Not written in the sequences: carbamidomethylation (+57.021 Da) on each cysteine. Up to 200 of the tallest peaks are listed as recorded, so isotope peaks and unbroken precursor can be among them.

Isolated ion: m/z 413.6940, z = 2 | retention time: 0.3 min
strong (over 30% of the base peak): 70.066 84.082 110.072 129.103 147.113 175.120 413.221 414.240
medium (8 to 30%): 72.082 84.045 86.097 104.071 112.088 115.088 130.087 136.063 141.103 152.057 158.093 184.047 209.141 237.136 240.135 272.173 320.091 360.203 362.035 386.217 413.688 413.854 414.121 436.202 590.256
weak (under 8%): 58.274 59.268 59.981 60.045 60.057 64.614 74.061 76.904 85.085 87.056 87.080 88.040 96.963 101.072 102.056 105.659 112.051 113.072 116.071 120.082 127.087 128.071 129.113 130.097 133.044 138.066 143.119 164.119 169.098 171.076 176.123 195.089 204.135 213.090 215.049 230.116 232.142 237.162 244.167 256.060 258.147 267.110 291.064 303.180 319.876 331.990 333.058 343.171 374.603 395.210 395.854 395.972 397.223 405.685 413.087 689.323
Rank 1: HVDDQGR
Confidence: highly likely, 95%
Molecular formula: C32H51N13O13
Bonds covered: 5 of 6
Taxon: Homo sapiens
Neutral mass: 825.373 Da
Order not shown by the fragments: none
Peak assignments: 72.082 is immonium V, 84.045 is immonium Q-NH3, 88.040 is immonium D, 101.072 is immonium Q, 110.072 is immonium H, 112.088 is immonium R-NH3, 129.113 is immonium R, 158.093 is y1-NH3, 175.120 is y1, 176.123 is y1 isotope, 209.141 is a2, 232.142 is y2, 237.136 is b2, 343.171 is y3-NH3, 360.203 is y3, 590.256 is y5, 689.323 is y6

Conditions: The sample under study is from Homo sapiens. Sample details: time: 1 h; method: label-free. The enzyme used for digestion was trypsin. Fragmentation technique: HCD.